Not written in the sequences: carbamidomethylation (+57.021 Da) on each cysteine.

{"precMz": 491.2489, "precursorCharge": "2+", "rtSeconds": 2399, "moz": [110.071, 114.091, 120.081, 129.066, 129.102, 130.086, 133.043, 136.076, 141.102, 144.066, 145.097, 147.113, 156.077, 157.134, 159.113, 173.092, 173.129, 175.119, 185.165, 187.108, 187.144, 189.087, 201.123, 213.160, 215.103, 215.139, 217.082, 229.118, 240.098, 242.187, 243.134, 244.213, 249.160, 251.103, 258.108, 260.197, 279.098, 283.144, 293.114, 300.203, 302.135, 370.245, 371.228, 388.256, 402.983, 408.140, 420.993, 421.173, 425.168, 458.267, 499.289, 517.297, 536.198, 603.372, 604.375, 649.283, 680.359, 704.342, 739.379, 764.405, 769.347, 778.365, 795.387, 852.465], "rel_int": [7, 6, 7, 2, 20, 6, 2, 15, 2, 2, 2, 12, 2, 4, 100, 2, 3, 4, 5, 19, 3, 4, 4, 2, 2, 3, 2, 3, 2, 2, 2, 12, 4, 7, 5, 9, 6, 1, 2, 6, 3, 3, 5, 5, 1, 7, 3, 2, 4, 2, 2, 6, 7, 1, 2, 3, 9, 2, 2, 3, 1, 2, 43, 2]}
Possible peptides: {"SVDYEQLK": "high"}
Modified residues: none; Calculated monoisotopic mass: 980.4815 Da; Explained intensity: 71%; Cleavages seen: 6 of 7; Protein: Chaperone DnaJ C-terminal domain-containing protein (EHI_121060, C4M7R0); Taxon: Entamoeba histolytica; Order not shown by the fragments: S1-V2
Assignments:
y1-H2O+	129.102
y1-NH3+	130.086
imm. Y	136.076
y1+	147.113
a2+	159.113
b2+	187.108
VD internal	215.103
EQ-H2O internal	240.098
y2-H2O+	242.187
DY-CO internal	251.103
EQ internal	258.108
y2+	260.197
DY internal	279.098
YE internal	293.114
b3+	302.135
y3-H2O+	370.245
y3-NH3+	371.228
y3+	388.256
DYE internal	408.140
YEQ internal	421.173
y4-H2O+	499.289
y4+	517.297
DYEQ internal	536.198
y5+	680.359
y6-NH3+	778.365
y6+	795.387

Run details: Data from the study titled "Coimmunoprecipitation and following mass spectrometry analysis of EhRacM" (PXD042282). The specimen is from Entamoeba histolytica HM-1:IMSS. Experimental condition: strain: HM-1:IMSS; material: trophozoites; genotype: HA-EhRacM overexpression; treatment: DSP crosslinking; medium: BIS medium; extract: anti-HA co-immunoprecipitation eluate. Enzymatic digestion was performed using trypsin. Instrument | Orbitrap Fusion Lumos.